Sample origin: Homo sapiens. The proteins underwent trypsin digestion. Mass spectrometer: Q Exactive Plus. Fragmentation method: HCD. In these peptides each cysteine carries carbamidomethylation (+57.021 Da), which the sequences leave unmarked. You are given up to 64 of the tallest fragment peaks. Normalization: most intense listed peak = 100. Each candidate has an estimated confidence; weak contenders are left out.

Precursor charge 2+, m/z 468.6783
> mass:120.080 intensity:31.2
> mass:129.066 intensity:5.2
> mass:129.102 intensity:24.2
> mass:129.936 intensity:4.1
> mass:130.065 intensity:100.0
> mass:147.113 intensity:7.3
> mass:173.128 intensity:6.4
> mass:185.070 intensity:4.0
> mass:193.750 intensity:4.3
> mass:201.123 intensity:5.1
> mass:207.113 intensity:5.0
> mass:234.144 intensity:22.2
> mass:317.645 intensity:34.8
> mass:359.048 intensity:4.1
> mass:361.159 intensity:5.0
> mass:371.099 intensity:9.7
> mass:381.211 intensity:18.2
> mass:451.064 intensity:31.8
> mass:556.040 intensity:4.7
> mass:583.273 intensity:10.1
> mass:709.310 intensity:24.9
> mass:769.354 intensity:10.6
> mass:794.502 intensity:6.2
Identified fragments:
* 120.080 = imm F
* 129.102 = y1-H2O
* 147.113 = y1
* 234.144 = y2
* 381.211 = y3
* 583.273 = y5
* 769.354 = y6
Candidate: S(+79.97)WSDFSK (confidence 99%)
Calculated mass: 935.3426 Da
Bond coverage: 5 of 6
Protein match: Xylulose kinase (XYLB, O75191)
Position in protein: 354-360
Observed mass: 935.342 Da
Order not fixed by the main ion series: S3-D4